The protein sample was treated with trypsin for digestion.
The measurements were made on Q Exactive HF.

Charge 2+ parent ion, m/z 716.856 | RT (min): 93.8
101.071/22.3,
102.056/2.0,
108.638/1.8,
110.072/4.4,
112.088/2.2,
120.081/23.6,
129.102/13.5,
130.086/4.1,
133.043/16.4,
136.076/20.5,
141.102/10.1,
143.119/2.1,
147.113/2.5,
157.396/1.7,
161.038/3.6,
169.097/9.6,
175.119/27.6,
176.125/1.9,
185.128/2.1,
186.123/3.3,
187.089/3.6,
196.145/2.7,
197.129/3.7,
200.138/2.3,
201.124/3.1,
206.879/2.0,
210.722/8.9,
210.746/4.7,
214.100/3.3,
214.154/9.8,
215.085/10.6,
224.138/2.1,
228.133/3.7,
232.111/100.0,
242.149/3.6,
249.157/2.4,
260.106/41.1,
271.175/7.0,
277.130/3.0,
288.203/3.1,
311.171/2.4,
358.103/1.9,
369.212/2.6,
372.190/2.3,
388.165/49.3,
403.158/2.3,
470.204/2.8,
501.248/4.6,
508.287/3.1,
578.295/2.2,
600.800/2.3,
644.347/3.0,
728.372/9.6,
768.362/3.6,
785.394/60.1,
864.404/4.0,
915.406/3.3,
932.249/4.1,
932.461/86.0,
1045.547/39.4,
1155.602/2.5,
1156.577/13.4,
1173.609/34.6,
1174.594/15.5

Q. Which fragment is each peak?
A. {"232.11": "a2", "932.46": "y8", "785.39": "y7", "388.17": "b3", "260.11": "b2", "1045.55": "y9", "1173.61": "y10", "175.12": "y1", "120.08": "imm(F)", "101.07": "imm(Q)", "136.08": "imm(Y)", "133.04": "a1", "1156.58": "y10-NH3", "214.15": "internal-QL-CO", "728.37": "y6", "271.18": "y2-NH3", "501.25": "b4", "228.13": "internal-VQ", "768.36": "y7-NH3", "242.15": "internal-QL", "288.20": "y2", "508.29": "y4", "200.14": "internal-VQ-CO", "112.09": "imm(R-NH3)"}

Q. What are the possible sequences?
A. C[Carbamidomethyl]VQLFGGYGYIR (prob. 0.99)